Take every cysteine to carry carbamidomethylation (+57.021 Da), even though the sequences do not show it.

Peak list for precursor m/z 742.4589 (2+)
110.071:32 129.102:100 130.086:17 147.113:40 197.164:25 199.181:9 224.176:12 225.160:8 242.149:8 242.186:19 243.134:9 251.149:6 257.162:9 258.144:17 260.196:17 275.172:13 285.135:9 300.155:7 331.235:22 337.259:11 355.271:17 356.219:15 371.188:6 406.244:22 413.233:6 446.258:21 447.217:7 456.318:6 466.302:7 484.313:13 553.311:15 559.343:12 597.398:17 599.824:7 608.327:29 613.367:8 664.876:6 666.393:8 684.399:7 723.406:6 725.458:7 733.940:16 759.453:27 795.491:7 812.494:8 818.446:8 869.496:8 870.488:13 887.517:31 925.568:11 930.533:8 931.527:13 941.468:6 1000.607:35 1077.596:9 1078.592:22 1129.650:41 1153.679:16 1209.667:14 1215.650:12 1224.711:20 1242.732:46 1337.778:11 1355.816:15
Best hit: KLLEIQSLLDAIK (0.99)
Molecular formula: C68H122N16O20; Error: +0.8 ppm; Cleavages seen: 12 of 12
Peak annotations: 147.113 y1, 260.196 y2, 331.235 y3, 446.258 y4, 559.343 y5, 759.453 y7, 887.517 y8, 1000.607 y9, 1129.650 y10, 1242.732 y11, 1355.816 y12, 242.186 b2, 355.271 b3, 484.313 b4, 597.398 b5, 725.458 b6, 812.494 b7, 925.568 b8, 1153.679 b10, 1224.711 b11, 1337.778 b12, 129.102 y1-H2O, 130.086 y1-NH3, 869.496 y8-H2O, 870.488 y8-NH3, 613.367 y11-NH3++, 224.176 b2-H2O, 225.160 b2-NH3, 337.259 b3-H2O, 466.302 b4-H2O, 456.318 a4, 733.940 parent-NH3++, 242.149 internal-IQ, 243.134 internal-LE, 300.155 internal-LDA, 356.219 internal-LLE

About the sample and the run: The sample: run type: standard. Fragmentation method: HCD. The sample consists of synthetic peptides.